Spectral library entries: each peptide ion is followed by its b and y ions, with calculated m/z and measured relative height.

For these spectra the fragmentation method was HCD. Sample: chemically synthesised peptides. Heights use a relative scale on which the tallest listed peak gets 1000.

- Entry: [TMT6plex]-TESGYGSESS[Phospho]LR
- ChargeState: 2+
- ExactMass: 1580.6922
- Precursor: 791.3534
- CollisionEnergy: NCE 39
* 1040.473 : 230 b8
* 911.431 : 190 b7
* 824.399 : 260 b6
* 767.377 : 210 b5
* 604.314 : 390 b4
* 547.292 : 140 b3
* 460.260 : 360 b2
* 331.218 : 330 b1
* 288.203 : 340 y2
* 175.119 : 1000 y1
//

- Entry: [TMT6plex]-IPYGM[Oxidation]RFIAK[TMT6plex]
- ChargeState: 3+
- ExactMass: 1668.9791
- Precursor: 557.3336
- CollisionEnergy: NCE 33
* 807.427 : 10 b5
* 707.465 : 170 y4
* 664.373 : 570 y9^2
* 660.392 : 70 b4
* 647.863 : 10 b9^2
* 615.847 : 30 y8^2
* 612.344 : 20 b8^2
* 603.370 : 70 b3
* 560.397 : 240 y3
* 555.802 : 20 b7^2
* 534.315 : 20 y7^2
* 482.268 : 130 b6^2
* 447.313 : 420 y2
* 440.307 : 10 b2
* 432.287 : 90 y5^2
* 376.276 : 190 y1
* 343.254 : 1000 b1
* 280.702 : 10 y3^2
//

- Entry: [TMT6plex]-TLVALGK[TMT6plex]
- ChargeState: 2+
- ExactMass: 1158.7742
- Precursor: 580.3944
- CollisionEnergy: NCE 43
* 829.571 : 180 y6
* 784.513 : 60 b6
* 727.492 : 230 b5
* 716.487 : 300 y5
* 617.418 : 730 y4
* 614.407 : 710 b4
* 546.381 : 500 y3
* 543.370 : 780 b3
* 444.302 : 1000 b2
* 433.297 : 790 y2
* 376.276 : 290 y1
* 331.218 : 940 b1
//

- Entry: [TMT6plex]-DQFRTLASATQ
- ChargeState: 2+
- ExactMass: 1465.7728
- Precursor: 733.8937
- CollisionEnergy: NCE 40
* 1219.663 : 40 b9
* 1148.626 : 60 b8
* 1122.590 : 250 y10
* 1061.594 : 50 b7
* 994.532 : 100 y9
* 990.557 : 30 b6
* 877.473 : 30 b5
* 847.463 : 90 y8
* 776.425 : 80 b4
* 691.362 : 10 y7
* 660.859 : 120 b10^2
* 620.324 : 240 b3
* 610.335 : 210 b9^2
* 574.817 : 440 b8^2
* 531.301 : 200 b7^2
* 495.782 : 150 b6^2
* 473.256 : 440 b2
* 439.240 : 110 b5^2
* 406.193 : 20 y4
* 345.197 : 750 b1
* 319.161 : 20 y3
* 248.124 : 680 y2
* 147.076 : 1000 y1
//